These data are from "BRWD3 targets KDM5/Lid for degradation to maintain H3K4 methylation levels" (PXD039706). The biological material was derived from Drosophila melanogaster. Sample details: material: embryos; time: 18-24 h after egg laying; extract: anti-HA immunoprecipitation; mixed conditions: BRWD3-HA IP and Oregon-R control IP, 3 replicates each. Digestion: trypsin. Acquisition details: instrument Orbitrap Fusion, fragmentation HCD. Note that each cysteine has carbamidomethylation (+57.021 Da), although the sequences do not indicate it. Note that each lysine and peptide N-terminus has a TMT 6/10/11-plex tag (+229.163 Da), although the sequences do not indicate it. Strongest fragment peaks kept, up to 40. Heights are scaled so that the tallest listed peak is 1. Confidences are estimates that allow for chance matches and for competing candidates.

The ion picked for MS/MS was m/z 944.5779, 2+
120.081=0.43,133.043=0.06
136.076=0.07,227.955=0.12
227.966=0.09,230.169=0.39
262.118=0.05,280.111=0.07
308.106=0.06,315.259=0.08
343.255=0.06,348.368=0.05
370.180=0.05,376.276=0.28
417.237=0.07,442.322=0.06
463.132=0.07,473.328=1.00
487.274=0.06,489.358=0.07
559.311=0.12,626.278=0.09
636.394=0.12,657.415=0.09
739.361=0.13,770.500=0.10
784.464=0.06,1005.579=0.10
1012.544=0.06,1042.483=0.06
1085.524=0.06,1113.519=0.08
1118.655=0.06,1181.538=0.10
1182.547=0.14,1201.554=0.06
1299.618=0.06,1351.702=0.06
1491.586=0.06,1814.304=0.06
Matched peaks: 376.276 y1 | 489.358 y2 | 1005.579 y7 | 1118.655 y8 | 343.255 b1 | 442.322 b2 | 657.415 b4 | 770.500 b5 | 315.259 a1 | 230.169 whole tag
Hits:
1. IVSQLISSLDNLK (confidence 99%)
PTMs: only the fixed ones
Formula: C79[13C]8H152N18[15N]2O25
Precursor error: -1.8 ppm
Matched intensity: 27%
Bond coverage: 7 of 12
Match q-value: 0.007
Species: Drosophila melanogaster
Measured neutral mass: 1887.141 Da